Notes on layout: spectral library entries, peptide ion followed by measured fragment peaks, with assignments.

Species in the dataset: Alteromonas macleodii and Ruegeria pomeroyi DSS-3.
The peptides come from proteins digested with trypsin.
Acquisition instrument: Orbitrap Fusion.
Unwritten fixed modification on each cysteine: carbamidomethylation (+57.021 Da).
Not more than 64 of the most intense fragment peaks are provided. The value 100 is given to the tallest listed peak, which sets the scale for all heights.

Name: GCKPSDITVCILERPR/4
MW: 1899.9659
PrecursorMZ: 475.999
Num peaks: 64
157.097 6
173.128 9
175.119 9 y1
177.102 21
185.164 7
201.123 11
205.097 49
217.097 2
217.136 2
218.059 3 b2
218.150 6
229.118 9
233.094 2
234.123 10
246.126 5
259.143 5
261.089 5
262.119 3
272.171 4 y2
275.171 38
286.139 8
300.119 4
302.153 2
304.165 8
356.162 2
360.156 3
361.153 2
365.680 3
374.209 4
388.255 22
392.244 3 y6²⁺
407.229 3
413.192 3
417.179 6
428.215 3
428.273 3 y3
433.208 2
460.251 2
462.267 6
472.260 20 y7²⁺
497.322 3
519.295 34
521.793 17 y8²⁺
530.261 3
550.303 2
572.318 27 y9²⁺
575.350 7
628.859 3 y10²⁺
629.363 3 y10²⁺ isotope
630.327 13
645.264 10 b6
648.337 69
653.374 5 y5-NH3
658.317 3
670.401 2 y5
690.376 15
736.360 3
737.362 7 b13²⁺
747.405 40
766.455 2 y6-NH3
786.414 4
804.426 100
847.430 5
926.485 2 y7-NH3
Match confidence: 0.99

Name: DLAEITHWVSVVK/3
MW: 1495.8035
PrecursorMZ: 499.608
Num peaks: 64
155.081 1
156.102 5
157.134 1
159.091 2 imm. W
173.092 6 internal AE-CO
175.119 1
183.113 8
184.097 3
187.107 1 internal VS
195.087 1
197.129 1 internal IT-H2O
201.086 11 internal AE
201.123 100 a2
215.139 5 internal IT
228.171 1 y2-H2O
229.118 18 b2
239.114 6 internal TH
246.156 1
246.181 10 y2
286.154 1 internal WV
296.151 1 internal HW-CO
300.154 2 b3
314.171 2 internal LAE
324.146 3 internal HW
345.249 1 y3
352.196 2 internal ITH
415.219 2 internal AEIT
423.216 1 internal HWV
425.193 2 internal THW
427.748 7 y7²⁺
432.281 6 y4
454.245 2
463.228 2
472.258 1 internal WVSV
478.271 7 y8²⁺
524.275 3 b5-H2O
531.350 6 y5
534.266 2
534.812 4 y9²⁺
535.323 2
552.277 4
590.327 4 y10-H2O²⁺
591.306 2
593.284 1
599.336 3 y10²⁺
609.320 1
611.303 1
634.852 8 y11²⁺
635.354 8 y11²⁺ isotope
692.346 2
708.378 2
710.362 3
717.429 11 y6
738.355 4
809.428 2
835.415 1
837.430 4
854.488 7 y7
906.445 5
924.462 4
955.534 6 y8
1005.512 5
1023.528 2
1068.613 1 y9
Match confidence: 0.99

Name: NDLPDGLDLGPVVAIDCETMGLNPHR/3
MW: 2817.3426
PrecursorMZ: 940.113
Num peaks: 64
169.133 26 internal PV-CO
175.119 27 y1
183.149 12 internal LP-CO
184.071 11
197.129 17 internal PV
202.082 20 a2
211.144 14 internal LP
213.086 10 internal PD
230.077 100 b2
270.108 17 internal PDG
284.124 19
298.138 12
312.154 39
326.133 11 b3-NH3
343.161 57 b3
355.196 11
357.249 20
383.193 14 internal LPDG
409.231 40 y3
443.196 11
452.219 18
480.210 14
498.219 35 internal PDGLD
523.274 19 y4
583.311 10
611.306 11 internal PDGLDL
618.323 10
638.354 17
668.326 11
671.300 11
684.389 11
693.378 30 y6
824.418 15 y7
836.436 13
839.420 13
864.442 11
893.446 34
908.416 16
925.467 23 y8
933.953 11
1006.531 15
1021.495 20
1034.552 11
1044.540 14
1121.562 24
1122.557 25
1214.536 24 y10
1234.650 13
1235.639 15
1238.608 15 y23²⁺
1263.644 12
1329.566 37 y11
1365.678 13
1366.677 15
1367.734 22
1368.755 18
1442.657 19 y12
1480.699 14
1481.710 19
1513.688 43 y13
1612.753 17 y14
1808.885 17 y16
1865.890 18 y17
1866.905 22 y17 isotope
Match confidence: 0.90

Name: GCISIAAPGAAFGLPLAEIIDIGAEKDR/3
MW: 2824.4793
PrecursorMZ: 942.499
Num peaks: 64
155.081 11 internal PG
172.108 4
173.128 4 internal IS-CO
175.118 13 y1
201.086 8 internal AE
201.123 13 internal IS
211.144 4 internal LP
218.059 32 b2
226.118 18 internal APG
240.134 15 internal AAP
254.148 4 internal SIA-H2O
258.108 20 internal GAE
269.160 8
272.159 5 internal SIA
276.134 4 internal AFG
297.154 24 internal AAPG
311.170 5
316.165 4
325.185 10
331.142 8 b3
343.198 5 internal SIAA
380.192 9
382.205 9
400.163 23 b4-H2O
411.224 4 internal PLAE
416.229 11
418.177 4 b4
418.240 8 y3
444.224 4 internal PGAAF
451.230 12
471.198 4
501.244 14 internal PGAAFG
513.249 4 b5-H2O
542.238 4
586.335 25
596.322 4
614.329 25
675.340 12 y6
685.365 4
756.399 8
770.420 5 y14²⁺
770.933 4
771.409 5 y7-NH3
788.427 33 y7
903.448 10 y8
904.461 12
929.493 4
1016.530 5 y9
1024.538 4
1077.081 30 y21²⁺
1077.584 46 y21²⁺ isotope
1112.581 4 y22²⁺
1113.104 10
1129.614 5 y10
1153.555 11
1217.548 13
1226.616 9
1258.646 11 y11
1329.701 11 y12
1365.737 8
1522.823 4 y14-NH3
1539.833 100 y14
1709.962 15 y16
1858.012 9
Match confidence: 0.99

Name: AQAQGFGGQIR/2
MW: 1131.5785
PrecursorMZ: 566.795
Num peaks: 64
155.081 29
157.097 5
158.092 15 y1-NH3
159.076 9
159.113 11
166.049 12
172.108 9 a2
173.092 9
175.119 63 y1
183.076 52 b2-NH3
183.112 11
186.087 10 internal QG
200.102 99 b2
201.086 13
201.123 13
212.102 5
216.097 5
226.082 7
226.118 10
227.065 8
228.133 5
230.077 8
242.113 8
244.092 38
257.124 8 internal AQG
258.144 11
260.124 31
260.196 24
262.151 15
271.139 25 b3
282.143 9
304.161 9
311.134 5
311.169 9
366.178 23
422.725 9
452.709 12
473.284 10 y4
509.238 16
530.304 43 y5
542.302 19
546.286 15
591.274 5
604.291 8
645.220 16
660.365 14
661.320 10
677.371 13 y6
734.393 100 y7
758.312 5
764.335 20
767.359 18
776.342 12
785.385 5
788.429 17
813.356 5
835.358 27
845.424 16 y8-NH3
847.378 12
862.452 40 y8
873.336 13
887.494 11
904.400 58
933.489 86 y9
Match confidence: 0.99